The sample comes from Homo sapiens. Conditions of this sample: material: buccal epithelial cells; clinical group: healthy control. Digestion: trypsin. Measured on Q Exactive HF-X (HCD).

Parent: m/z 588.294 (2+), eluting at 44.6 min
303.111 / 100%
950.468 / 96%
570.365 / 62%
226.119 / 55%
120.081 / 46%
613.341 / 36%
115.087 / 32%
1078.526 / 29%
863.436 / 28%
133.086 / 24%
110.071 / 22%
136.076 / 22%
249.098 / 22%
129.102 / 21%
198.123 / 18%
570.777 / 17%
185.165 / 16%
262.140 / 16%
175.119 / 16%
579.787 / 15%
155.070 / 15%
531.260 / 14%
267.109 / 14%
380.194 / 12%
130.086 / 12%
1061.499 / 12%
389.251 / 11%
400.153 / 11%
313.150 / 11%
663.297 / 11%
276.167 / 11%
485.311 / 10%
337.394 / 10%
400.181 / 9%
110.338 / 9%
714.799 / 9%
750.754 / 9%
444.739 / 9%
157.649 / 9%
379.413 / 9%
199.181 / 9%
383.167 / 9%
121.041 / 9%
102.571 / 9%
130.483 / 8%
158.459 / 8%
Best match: PQSSYSHLTR, secure
Mods: none; Calculated monoisotopic mass: 1174.5731 Da; Matched intensity: 43%; Bond coverage: 8 of 9; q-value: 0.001; Species: Homo sapiens; Specificity: one end was not made by the enzyme; Order taken from the database: S6-H7
Peaks accounted for: 110.071 [immonium H]; 136.076 [immonium Y]; 175.119 [y1]; 198.123 [a2]; 226.119 [b2]; 276.167 [y2]; 313.150 [b3]; 380.194 [y6-NH3²⁺]; 389.251 [y3]; 400.181 [b4]; 531.260 [y9-NH3²⁺]; 579.787 [prec-NH3²⁺]; 613.341 [y5]; 863.436 [y7]; 950.468 [y8]; 1061.499 [y9-NH3]; 1078.526 [y9]